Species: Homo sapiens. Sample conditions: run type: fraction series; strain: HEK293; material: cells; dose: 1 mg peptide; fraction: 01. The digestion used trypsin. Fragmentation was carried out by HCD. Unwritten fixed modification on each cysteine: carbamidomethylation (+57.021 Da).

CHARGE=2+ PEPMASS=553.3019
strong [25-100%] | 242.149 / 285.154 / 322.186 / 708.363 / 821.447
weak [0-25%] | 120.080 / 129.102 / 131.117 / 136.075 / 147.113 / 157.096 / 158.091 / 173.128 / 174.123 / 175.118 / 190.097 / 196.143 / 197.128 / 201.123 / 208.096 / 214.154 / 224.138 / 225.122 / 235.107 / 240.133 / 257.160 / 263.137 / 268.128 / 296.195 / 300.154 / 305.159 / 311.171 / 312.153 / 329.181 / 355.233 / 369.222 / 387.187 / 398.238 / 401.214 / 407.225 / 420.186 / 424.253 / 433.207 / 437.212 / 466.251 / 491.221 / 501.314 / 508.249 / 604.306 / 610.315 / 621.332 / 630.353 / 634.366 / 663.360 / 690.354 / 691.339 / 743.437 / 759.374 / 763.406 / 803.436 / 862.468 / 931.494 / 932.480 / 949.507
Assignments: 175.118 [y1] | 322.186 [y2] | 437.212 [y3] | 508.249 [y4] | 621.332 [y5] | 311.171 [y5++] | 708.363 [y6] | 821.447 [y7] | 949.507 [y8] | 157.096 [b1] | 285.154 [b2] | 398.238 [b3] | 158.091 [y1-NH3] | 305.159 [y2-NH3] | 420.186 [y3-NH3] | 491.221 [y4-NH3] | 604.306 [y5-NH3] | 690.354 [y6-H2O] | 691.339 [y6-NH3] | 803.436 [y7-H2O] | 932.480 [y8-NH3] | 466.251 [y8-H2O++] | 268.128 [b2-NH3] | 129.102 [a1] | 257.160 [a2] | 173.128 [LS-CO internal] | 201.123 [LS internal] | 214.154 [QL-CO internal] | 242.149 [QL internal] | 300.154 [LAD internal] | 329.181 [QLS internal] | 387.187 [SLAD internal] | 120.080 [Imm-F]
Candidate: (+43.01)-LQLSLADFR - 0.99
PTMs: carbamylation on the N-terminus | Calculated monoisotopic mass: 1104.5928 Da | Precursor mass error: -3.2 ppm | Cleavages seen: 8 of 8 | Organism: Homo sapiens